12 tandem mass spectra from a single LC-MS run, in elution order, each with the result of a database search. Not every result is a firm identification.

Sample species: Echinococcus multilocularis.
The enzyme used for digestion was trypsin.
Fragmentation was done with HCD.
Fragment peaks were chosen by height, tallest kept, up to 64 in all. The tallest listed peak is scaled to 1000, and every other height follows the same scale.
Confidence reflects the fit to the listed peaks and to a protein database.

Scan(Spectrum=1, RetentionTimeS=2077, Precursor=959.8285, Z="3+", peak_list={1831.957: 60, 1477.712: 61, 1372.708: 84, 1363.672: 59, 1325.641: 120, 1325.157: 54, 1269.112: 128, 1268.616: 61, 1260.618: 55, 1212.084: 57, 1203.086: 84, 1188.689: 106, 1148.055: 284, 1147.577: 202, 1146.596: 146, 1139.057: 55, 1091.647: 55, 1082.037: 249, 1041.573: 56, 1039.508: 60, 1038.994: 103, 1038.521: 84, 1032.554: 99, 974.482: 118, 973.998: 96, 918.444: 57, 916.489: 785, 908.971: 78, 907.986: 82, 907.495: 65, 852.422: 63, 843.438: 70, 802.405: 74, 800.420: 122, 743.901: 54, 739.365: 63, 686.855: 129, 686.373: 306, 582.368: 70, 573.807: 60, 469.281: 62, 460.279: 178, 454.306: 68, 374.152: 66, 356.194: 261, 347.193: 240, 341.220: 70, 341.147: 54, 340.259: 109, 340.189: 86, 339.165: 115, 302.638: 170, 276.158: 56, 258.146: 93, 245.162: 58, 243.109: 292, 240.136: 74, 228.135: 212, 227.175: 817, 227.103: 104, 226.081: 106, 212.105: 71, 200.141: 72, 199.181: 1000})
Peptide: LILNQMSEDPSALREHLQNPEIAEK picked at isotope +2 - 0.98
Interpreted peaks:
m/z 199.181: a2
m/z 227.175: b2
m/z 916.489: y16++
m/z 686.373: y6
m/z 243.109: internal NQ
m/z 356.194: internal LNQ
m/z 1082.037: y19++
m/z 347.193: y3
m/z 228.135: internal LN
m/z 1147.577: y20++
m/z 460.279: y4
m/z 1269.112: y22++ M+1
m/z 800.420: b7
m/z 340.259: b3
m/z 227.103: internal PE
m/z 973.998: y17++
m/z 258.146: y2-H2O
m/z 340.189: internal PEI
m/z 1203.086: y21-NH3++
m/z 1038.521: b18++
m/z 1372.708: y24-H2O++
m/z 907.986: y16-NH3++
m/z 908.971: b16-H2O++
m/z 200.141: internal LN-CO
m/z 212.105: internal NP
m/z 582.368: b5
m/z 341.220: internal ILN
m/z 454.306: b4
m/z 374.152: internal NQM
m/z 907.495: y16-H2O++
m/z 469.281: internal ILNQ
m/z 1268.616: y22++
m/z 1831.957: y16
m/z 276.158: y2
m/z 1041.573: y9
m/z 1139.057: y20-NH3++
m/z 1325.157: y23++
m/z 341.147: internal NPE

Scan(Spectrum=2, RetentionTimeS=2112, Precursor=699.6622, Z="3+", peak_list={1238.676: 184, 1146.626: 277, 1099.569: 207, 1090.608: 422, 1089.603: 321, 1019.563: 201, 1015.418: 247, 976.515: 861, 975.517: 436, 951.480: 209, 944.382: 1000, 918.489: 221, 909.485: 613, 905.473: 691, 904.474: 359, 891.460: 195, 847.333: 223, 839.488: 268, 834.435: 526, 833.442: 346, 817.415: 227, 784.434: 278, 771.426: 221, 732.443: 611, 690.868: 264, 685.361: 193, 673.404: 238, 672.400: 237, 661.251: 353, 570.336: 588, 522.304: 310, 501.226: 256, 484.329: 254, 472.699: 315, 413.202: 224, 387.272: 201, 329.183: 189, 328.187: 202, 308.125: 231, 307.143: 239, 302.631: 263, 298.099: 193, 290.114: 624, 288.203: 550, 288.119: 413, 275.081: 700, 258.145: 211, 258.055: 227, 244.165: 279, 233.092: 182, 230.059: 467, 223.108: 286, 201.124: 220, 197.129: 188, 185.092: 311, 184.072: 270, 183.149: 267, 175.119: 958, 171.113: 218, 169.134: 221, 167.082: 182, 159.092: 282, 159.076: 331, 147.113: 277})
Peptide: SKDVLVEFYAPWC(cam)GHC(cam)K picked at isotope +1 - 0.99
Interpreted peaks:
m/z 944.382: y7
m/z 290.114: y2-NH3
m/z 661.251: y5
m/z 472.699: y7++
m/z 159.092: imm W
m/z 147.113: y1
m/z 501.226: y4
m/z 1015.418: y8
m/z 307.143: y2
m/z 413.202: b4-NH3
m/z 847.333: y6
m/z 918.489: b8
m/z 771.426: b7
m/z 328.187: internal DVL

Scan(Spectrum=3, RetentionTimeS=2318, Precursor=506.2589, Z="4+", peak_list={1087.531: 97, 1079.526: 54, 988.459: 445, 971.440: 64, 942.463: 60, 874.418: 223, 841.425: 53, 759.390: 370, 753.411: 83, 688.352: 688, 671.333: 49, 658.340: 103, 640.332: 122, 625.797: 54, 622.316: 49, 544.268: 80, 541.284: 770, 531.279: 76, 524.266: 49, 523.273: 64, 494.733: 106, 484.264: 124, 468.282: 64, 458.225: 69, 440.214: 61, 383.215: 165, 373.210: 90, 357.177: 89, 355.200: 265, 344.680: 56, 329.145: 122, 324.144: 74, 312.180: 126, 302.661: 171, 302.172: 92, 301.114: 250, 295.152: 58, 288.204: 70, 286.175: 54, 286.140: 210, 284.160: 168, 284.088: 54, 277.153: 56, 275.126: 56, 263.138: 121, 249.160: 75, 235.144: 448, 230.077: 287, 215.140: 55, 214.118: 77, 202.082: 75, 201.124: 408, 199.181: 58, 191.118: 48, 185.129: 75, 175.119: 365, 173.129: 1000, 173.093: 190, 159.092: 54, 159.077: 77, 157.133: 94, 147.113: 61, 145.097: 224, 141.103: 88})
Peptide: SLTALGDIYVNDAFGTAHR picked at isotope +1 - 0.99
Interpreted peaks:
m/z 173.129: a2
m/z 541.284: y5
m/z 688.352: y6
m/z 235.144: internal YV-CO
m/z 988.459: y9
m/z 201.124: b2
m/z 759.390: y7
m/z 175.119: y1
m/z 230.077: internal ND
m/z 355.200: b4-H2O
m/z 301.114: internal NDA
m/z 145.097: internal TA-CO
m/z 874.418: y8
m/z 286.140: internal LGD
m/z 173.093: internal TA
m/z 284.160: b3-H2O
m/z 383.215: y3
m/z 312.180: y2
m/z 484.264: y4
m/z 640.332: b7-H2O
m/z 329.145: internal VND
m/z 263.138: internal YV
m/z 494.733: y9++
m/z 658.340: b7
m/z 1087.531: y10
m/z 157.133: internal AL-CO
m/z 302.172: b3
m/z 373.210: b4
m/z 357.177: internal ALGD
m/z 753.411: b8-H2O
m/z 544.268: y10++
m/z 159.077: internal GT
m/z 214.118: internal VN
m/z 249.160: internal IY-CO
m/z 185.129: internal AL
m/z 202.082: internal ND-CO
m/z 468.282: b5-H2O
m/z 971.440: y9-NH3
m/z 523.273: y5-H2O
m/z 295.152: y2-NH3
m/z 277.153: internal IY
m/z 344.680: y6++
m/z 215.140: internal LT
m/z 625.797: y11++
m/z 286.175: internal LTA
m/z 671.333: y6-NH3

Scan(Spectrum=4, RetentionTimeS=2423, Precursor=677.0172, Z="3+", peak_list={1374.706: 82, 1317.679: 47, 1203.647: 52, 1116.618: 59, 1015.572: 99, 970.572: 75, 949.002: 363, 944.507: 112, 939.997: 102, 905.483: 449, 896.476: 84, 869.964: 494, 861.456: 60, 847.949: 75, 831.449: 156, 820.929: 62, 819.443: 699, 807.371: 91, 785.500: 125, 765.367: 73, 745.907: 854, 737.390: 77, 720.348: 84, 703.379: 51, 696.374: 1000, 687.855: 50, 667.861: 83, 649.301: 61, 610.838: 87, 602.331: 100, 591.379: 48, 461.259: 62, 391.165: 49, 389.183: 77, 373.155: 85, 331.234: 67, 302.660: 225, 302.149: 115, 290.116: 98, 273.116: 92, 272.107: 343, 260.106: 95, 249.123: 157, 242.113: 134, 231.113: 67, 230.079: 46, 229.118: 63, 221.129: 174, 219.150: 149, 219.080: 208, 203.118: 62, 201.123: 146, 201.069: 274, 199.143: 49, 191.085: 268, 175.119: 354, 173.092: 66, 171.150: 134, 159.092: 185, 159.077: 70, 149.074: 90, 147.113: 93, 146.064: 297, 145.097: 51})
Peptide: MSATFVGNSTAIQELFRR picked at isotope +1 - 0.99
Interpreted peaks:
m/z 696.374: y12++
m/z 745.907: y13++
m/z 819.443: y14++
m/z 869.964: y15++
m/z 905.483: y16++
m/z 949.002: y17++
m/z 175.119: y1
m/z 272.107: b3-H2O
m/z 201.069: b2-H2O
m/z 191.085: a2
m/z 219.080: b2
m/z 221.129: internal TF-CO
m/z 249.123: internal TF
m/z 831.449: y6-NH3
m/z 939.997: y17-H2O++
m/z 602.331: y10-NH3++
m/z 1015.572: y8-NH3
m/z 290.116: b3
m/z 610.838: y10++
m/z 373.155: b4-H2O
m/z 896.476: y16-H2O++
m/z 667.861: y11++
m/z 1374.706: y12-NH3
m/z 737.390: y13-NH3++
m/z 159.077: internal SA
m/z 231.113: internal TF-H2O
m/z 173.092: internal AT
m/z 461.259: y3-NH3
m/z 861.456: y15-NH3++
m/z 1116.618: y9-NH3
m/z 1203.647: y10-NH3
m/z 145.097: internal AT-CO
m/z 687.855: y12-NH3++
m/z 391.165: b4
m/z 591.379: y4

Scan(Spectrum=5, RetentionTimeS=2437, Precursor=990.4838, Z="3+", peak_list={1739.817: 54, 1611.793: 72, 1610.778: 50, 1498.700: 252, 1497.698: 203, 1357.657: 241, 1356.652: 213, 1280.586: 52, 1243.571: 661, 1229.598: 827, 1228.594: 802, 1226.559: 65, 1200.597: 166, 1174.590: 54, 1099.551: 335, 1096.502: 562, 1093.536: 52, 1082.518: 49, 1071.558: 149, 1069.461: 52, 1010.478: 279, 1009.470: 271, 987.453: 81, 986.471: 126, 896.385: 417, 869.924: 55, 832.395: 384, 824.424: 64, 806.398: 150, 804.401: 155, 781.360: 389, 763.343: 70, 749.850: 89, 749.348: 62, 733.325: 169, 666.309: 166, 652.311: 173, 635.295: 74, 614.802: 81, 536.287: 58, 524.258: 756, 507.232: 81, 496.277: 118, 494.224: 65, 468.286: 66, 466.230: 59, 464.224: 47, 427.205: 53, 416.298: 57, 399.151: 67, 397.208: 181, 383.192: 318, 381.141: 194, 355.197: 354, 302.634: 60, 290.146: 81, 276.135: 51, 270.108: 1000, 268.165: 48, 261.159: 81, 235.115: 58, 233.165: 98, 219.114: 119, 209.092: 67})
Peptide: FAGEGDRVPGIEPGDIIFSLDEQPHDR picked at isotope +3 - 0.99
Interpreted peaks:
m/z 270.108: internal PGD
m/z 1229.598: b12 M+1
m/z 1228.594: b12
m/z 524.258: y4
m/z 1243.571: y10
m/z 1096.502: y9
m/z 896.385: y7
m/z 781.360: y6
m/z 832.395: b8
m/z 1099.551: b11
m/z 383.192: internal PGDI
m/z 1010.478: y8 M+1
m/z 1009.470: y8
m/z 1498.700: b15 M+1
m/z 1357.657: y11 M+1
m/z 1356.652: y11
m/z 1497.698: b15
m/z 397.208: internal PGIE
m/z 652.311: y5
m/z 733.325: b7
m/z 1200.597: a12
m/z 804.401: a8
m/z 1071.558: a11
m/z 986.471: b10
m/z 219.114: b2
m/z 496.277: internal PGDII
m/z 233.165: internal IF-CO
m/z 749.850: b15++ M+1
m/z 261.159: internal IF
m/z 290.146: y2
m/z 614.802: b12++
m/z 507.232: y4-NH3
m/z 635.295: y5-NH3
m/z 1611.793: b16 M+1
m/z 763.343: y6-H2O
m/z 399.151: internal EPGD
m/z 749.348: b15++
m/z 869.924: y15++
m/z 427.205: y3
m/z 1093.536: b21++
m/z 276.135: b3
m/z 1610.778: b16
m/z 1082.518: b11-NH3
m/z 268.165: internal PGI

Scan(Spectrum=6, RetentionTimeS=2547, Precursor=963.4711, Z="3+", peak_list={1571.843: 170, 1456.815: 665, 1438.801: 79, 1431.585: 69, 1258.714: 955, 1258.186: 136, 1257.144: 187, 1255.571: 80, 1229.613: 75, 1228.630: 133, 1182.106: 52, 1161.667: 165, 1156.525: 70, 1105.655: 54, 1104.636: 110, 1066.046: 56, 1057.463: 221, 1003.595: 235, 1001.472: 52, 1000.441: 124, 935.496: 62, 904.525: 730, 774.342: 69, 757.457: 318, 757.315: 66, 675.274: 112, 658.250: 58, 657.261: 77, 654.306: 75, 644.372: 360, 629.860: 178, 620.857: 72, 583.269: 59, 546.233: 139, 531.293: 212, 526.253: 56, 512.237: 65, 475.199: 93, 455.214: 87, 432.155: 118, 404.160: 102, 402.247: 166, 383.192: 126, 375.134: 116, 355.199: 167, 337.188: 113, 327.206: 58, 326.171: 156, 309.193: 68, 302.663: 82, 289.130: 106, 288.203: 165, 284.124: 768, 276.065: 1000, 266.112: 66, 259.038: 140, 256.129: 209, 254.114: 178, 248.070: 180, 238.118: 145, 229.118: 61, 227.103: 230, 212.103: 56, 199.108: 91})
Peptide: DC(cam)VGPEVEAAC(cam)KDPTPGTVFLLENLR picked at isotope +1 - 0.99
Interpreted peaks:
m/z 276.065: b2
m/z 1258.714: y11
m/z 284.124: internal GPE
m/z 904.525: y7
m/z 1456.815: y13
m/z 644.372: y5
m/z 757.457: y6
m/z 1003.595: y8
m/z 227.103: internal PE
m/z 1057.463: b20-NH3++
m/z 531.293: y4
m/z 256.129: internal TPG
m/z 1257.144: y23++
m/z 248.070: a2
m/z 629.860: y11++
m/z 1571.843: y14
m/z 355.199: internal PGTV
m/z 402.247: y3
m/z 288.203: y2
m/z 1161.667: y10
m/z 326.171: internal PEV
m/z 238.118: internal TPG-H2O
m/z 1228.630: y22++
m/z 383.192: internal VGPE
m/z 432.155: b4
m/z 375.134: b3
m/z 1104.636: y9
m/z 404.160: a4
m/z 475.199: internal AC(cam)KD
m/z 199.108: internal PT
m/z 455.214: internal PEVE
m/z 1438.801: y13-H2O
m/z 620.857: y11-H2O++
m/z 1431.585: b13
m/z 757.315: b7
m/z 266.112: internal GPE-H2O
m/z 229.118: internal EV
m/z 658.250: b6
m/z 1066.046: y19++
m/z 526.253: internal PEVEA

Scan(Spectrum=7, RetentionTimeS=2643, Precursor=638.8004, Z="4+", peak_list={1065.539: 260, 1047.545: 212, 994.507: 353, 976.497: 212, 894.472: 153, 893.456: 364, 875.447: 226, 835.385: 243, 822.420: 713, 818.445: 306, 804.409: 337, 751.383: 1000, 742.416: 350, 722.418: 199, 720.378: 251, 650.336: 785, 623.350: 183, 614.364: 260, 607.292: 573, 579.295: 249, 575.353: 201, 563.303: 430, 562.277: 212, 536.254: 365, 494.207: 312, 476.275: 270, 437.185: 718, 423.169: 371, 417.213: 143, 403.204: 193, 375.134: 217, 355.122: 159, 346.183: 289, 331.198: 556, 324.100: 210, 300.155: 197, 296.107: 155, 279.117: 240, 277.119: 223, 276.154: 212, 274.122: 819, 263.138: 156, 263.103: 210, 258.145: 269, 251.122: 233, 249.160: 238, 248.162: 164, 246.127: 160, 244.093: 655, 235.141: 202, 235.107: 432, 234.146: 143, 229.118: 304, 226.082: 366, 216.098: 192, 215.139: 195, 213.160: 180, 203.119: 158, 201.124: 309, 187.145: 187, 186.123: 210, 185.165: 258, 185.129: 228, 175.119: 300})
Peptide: LC(cam)YVALDFENEMATAATSSSLEK picked at isotope +2 - 0.98
Interpreted peaks:
m/z 751.383: y7
m/z 274.122: b2
m/z 650.336: y6
m/z 437.185: b3
m/z 822.420: y8
m/z 244.093: internal EN
m/z 607.292: b5
m/z 235.107: internal DF-CO
m/z 563.303: y5
m/z 423.169: internal C(cam)YV
m/z 226.082: internal EN-H2O
m/z 536.254: b4
m/z 893.456: y9
m/z 994.507: y10
m/z 804.409: y8-H2O
m/z 494.207: internal C(cam)YVA
m/z 201.124: internal SL
m/z 229.118: internal LD
m/z 476.275: y4
m/z 258.145: y2-H2O
m/z 1065.539: y11
m/z 720.378: b6
m/z 579.295: a5
m/z 185.129: internal AL
m/z 875.447: y9-H2O
m/z 277.119: internal FE
m/z 375.134: internal NEM
m/z 976.497: y10-H2O
m/z 276.154: y2
m/z 263.103: internal DF
m/z 324.100: internal C(cam)Y
m/z 300.155: internal ALD
m/z 403.204: y8-NH3++
m/z 216.098: internal EN-CO
m/z 246.127: a2
m/z 263.138: internal YV
m/z 296.107: internal C(cam)Y-CO

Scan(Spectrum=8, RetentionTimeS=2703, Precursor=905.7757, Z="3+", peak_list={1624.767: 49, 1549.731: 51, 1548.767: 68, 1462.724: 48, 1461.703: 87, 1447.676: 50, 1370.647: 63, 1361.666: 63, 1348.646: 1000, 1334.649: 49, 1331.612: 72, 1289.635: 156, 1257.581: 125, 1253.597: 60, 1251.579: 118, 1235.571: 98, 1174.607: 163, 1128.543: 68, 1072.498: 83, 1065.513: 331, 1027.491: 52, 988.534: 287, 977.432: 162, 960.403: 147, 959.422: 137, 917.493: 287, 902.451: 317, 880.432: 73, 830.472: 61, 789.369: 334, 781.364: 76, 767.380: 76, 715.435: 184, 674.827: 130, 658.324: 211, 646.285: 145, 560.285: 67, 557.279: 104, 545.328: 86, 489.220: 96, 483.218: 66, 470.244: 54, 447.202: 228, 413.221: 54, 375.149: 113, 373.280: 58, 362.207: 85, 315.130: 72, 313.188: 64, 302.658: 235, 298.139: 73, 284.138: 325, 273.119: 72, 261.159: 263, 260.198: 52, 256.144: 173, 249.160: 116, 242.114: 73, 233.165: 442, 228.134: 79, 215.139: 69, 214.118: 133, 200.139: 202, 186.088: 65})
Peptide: QVSANYGQEIYIPWYIMTSGHTR picked at isotope +1 - 0.99
Interpreted peaks:
m/z 1348.646: y11
m/z 789.369: y7
m/z 1065.513: y9
m/z 284.138: internal PW
m/z 902.451: y8
m/z 447.202: internal PWY
m/z 658.324: y6
m/z 200.139: a2
m/z 256.144: internal PW-CO
m/z 977.432: b9
m/z 960.403: b9-NH3
m/z 646.285: b6-NH3
m/z 959.422: b9-H2O
m/z 674.827: y11++
m/z 1251.579: y10
m/z 557.279: y5
m/z 1235.571: b11-H2O
m/z 1461.703: y12
m/z 1072.498: b10-H2O
m/z 228.134: b2
m/z 298.139: b3-NH3
m/z 1331.612: y11-NH3
m/z 315.130: internal GQE
m/z 273.119: internal SAN
m/z 560.285: internal YIPW
m/z 483.218: b5-NH3
m/z 186.088: internal AN
m/z 1253.597: b11
m/z 413.221: y3
m/z 470.244: y4
m/z 1624.767: y13

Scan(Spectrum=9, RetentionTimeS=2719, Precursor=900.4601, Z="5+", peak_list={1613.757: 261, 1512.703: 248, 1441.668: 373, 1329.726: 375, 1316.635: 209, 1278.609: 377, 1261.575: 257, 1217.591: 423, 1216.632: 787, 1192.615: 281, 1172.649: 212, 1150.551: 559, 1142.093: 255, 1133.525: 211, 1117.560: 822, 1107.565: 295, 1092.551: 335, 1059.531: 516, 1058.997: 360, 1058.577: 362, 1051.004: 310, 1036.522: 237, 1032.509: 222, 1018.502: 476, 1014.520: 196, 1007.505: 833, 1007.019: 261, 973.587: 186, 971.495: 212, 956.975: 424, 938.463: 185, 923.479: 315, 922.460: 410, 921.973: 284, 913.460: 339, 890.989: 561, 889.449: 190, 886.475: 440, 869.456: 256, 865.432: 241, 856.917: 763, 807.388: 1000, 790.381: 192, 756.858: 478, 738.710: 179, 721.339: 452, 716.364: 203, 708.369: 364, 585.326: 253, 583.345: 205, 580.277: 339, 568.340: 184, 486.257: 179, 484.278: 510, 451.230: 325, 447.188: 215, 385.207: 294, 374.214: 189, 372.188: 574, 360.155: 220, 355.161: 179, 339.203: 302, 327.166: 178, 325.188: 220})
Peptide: SGINPFDSPETKPYKVDPQIVAVTSLVTAYQNNDVKEFER picked at isotope +2 - 0.99
Interpreted peaks:
m/z 807.388: y13++
m/z 1007.505: y17++
m/z 856.917: y14++
m/z 372.188: b4
m/z 1150.551: y9
m/z 756.858: y12++
m/z 1018.502: y8-H2O
m/z 721.339: y11++
m/z 956.975: y16++
m/z 922.460: y7
m/z 1278.609: y10
m/z 1441.668: y11
m/z 708.369: y5
m/z 913.460: y15++
m/z 580.277: y4
m/z 1092.551: y19++
m/z 451.230: y3
m/z 1051.004: b19++
m/z 339.203: internal PQI
m/z 1107.565: b20++
m/z 1192.615: b22++
m/z 1613.757: y13
m/z 1261.575: y10-NH3
m/z 1142.093: y20++
m/z 1512.703: y12
m/z 325.188: internal INP
m/z 360.155: internal PFD
m/z 447.188: internal PFDS
m/z 1133.525: y9-NH3
m/z 716.364: internal PETKPY
m/z 938.463: b17++
m/z 738.710: b20+++
m/z 355.161: b4-NH3

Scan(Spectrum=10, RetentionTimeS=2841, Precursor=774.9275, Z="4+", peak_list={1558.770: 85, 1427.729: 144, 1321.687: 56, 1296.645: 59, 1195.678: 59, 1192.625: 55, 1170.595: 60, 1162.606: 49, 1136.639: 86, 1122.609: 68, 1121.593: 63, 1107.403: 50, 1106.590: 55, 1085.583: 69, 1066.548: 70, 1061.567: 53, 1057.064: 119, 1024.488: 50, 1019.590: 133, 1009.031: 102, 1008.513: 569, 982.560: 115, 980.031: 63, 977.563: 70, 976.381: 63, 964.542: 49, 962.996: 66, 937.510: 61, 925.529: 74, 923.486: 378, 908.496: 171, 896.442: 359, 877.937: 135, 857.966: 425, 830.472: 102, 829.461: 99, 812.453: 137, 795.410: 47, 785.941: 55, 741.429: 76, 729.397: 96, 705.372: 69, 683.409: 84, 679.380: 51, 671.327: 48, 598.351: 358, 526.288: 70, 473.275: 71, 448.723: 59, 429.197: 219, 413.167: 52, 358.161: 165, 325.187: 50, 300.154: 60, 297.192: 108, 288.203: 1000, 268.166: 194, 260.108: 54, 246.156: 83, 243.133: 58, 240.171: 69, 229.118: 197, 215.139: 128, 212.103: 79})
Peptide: TGKPLSVELGPGIMGSIFDGIQRPLQDIR picked at isotope +2 - 0.90
Interpreted peaks:
m/z 288.203: y2
m/z 857.966: y15++
m/z 923.486: y16++
m/z 598.351: y10++
m/z 229.118: internal VE
m/z 268.166: internal LGP
m/z 812.453: b8
m/z 215.139: internal EL-CO
m/z 1057.064: y19++
m/z 982.560: b10
m/z 829.461: y14++
m/z 729.397: y12++
m/z 1136.639: b12
m/z 683.409: b7
m/z 212.103: internal GPG
m/z 741.429: y6
m/z 925.529: b9
m/z 526.288: internal PLSVE
m/z 1085.583: y20++
m/z 980.031: y17++
m/z 300.154: internal ELG
m/z 243.133: internal EL
m/z 785.941: y13++
m/z 325.187: internal LGPG
m/z 964.542: b10-H2O

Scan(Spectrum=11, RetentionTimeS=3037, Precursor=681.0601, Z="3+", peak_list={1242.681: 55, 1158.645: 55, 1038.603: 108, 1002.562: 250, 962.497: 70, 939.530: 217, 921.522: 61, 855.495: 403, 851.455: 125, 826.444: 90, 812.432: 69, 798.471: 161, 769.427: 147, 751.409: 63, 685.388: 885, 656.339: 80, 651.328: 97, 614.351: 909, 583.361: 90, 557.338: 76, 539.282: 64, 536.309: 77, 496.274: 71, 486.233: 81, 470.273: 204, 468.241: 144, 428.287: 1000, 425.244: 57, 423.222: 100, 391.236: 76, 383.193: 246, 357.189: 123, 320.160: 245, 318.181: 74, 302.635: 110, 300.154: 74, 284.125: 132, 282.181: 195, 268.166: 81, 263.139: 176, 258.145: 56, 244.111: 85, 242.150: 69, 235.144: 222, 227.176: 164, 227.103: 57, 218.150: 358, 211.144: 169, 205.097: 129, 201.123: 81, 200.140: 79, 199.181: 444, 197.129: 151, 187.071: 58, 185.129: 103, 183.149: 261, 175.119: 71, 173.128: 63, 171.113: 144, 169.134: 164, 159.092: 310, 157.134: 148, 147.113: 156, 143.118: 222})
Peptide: LIWGLEGLGVFGLAGEPIAK picked at isotope +1 - 0.99
Interpreted peaks:
m/z 428.287: y4
m/z 614.351: y6
m/z 685.388: y7
m/z 199.181: a2
m/z 855.495: y9
m/z 218.150: y2
m/z 159.092: imm W
m/z 183.149: internal PI-CO
m/z 1002.562: y10
m/z 143.118: internal GL-CO
m/z 939.530: b9
m/z 470.273: b4
m/z 282.181: internal PIA
m/z 211.144: internal PI
m/z 227.176: b2
m/z 798.471: y8
m/z 147.113: y1
m/z 157.134: internal LA-CO
m/z 769.427: b7
m/z 171.113: internal GL
m/z 284.125: internal GEP
m/z 205.097: internal FG
m/z 357.189: internal IWG
m/z 1038.603: b10
m/z 185.129: internal LA
m/z 583.361: b5
m/z 201.123: y2-NH3
m/z 486.233: internal WGLE
m/z 200.140: y2-H2O
m/z 300.154: internal GLE
m/z 318.181: internal FGL
m/z 242.150: internal GLA
m/z 751.409: b7-H2O
m/z 921.522: b9-H2O
m/z 187.071: internal EG
m/z 227.103: internal EP
m/z 1242.681: b12
m/z 1158.645: y12

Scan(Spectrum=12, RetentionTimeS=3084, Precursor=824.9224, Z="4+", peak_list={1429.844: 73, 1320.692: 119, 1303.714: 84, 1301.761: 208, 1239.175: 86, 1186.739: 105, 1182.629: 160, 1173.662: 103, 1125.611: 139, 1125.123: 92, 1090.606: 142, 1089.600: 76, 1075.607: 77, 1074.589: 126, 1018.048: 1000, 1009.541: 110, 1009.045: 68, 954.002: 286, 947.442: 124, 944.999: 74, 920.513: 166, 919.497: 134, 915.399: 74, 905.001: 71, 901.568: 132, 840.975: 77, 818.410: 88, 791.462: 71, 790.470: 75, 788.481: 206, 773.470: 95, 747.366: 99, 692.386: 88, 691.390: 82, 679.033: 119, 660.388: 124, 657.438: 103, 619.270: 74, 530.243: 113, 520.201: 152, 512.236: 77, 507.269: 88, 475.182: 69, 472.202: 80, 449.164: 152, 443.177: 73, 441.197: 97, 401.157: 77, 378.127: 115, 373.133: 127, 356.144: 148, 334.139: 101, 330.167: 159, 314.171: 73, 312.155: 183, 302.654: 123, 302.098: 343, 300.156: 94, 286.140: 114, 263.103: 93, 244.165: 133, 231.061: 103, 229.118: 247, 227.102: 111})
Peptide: unassigned